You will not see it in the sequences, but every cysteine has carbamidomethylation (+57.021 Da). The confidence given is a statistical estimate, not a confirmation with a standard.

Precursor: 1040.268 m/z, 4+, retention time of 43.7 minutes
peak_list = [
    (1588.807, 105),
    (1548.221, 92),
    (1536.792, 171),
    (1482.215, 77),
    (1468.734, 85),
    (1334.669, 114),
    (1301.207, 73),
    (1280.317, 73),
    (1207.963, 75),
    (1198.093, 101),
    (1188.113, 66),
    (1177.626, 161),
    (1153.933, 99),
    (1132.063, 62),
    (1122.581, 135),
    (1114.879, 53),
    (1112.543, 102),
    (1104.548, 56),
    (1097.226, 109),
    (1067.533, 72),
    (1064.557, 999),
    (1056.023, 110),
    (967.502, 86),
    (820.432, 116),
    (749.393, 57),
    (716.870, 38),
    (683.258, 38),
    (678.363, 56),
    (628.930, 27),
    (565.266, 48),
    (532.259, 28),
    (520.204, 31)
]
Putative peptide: GTYTDYGILSEDELTEKPSSISHVEASAIPFAALTAW(diox)R (0.35)
Precursor neutral mass: 4157.043 Da
Identified fragments:
ion	m/z
y4	565.27
y5	678.36
y6	749.39
y7	820.43
y8	967.50
y9	1064.56
y10	1177.63
b5-H2O	520.20
b6-H2O	683.26
b28-H2O++	1482.22

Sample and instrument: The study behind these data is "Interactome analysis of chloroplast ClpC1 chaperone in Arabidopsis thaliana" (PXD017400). Sample origin: Arabidopsis thaliana. Conditions of this sample: material: rosette leaf, StrepTactin affinity eluate. Digest: trypsin. Spectra from Q Exactive.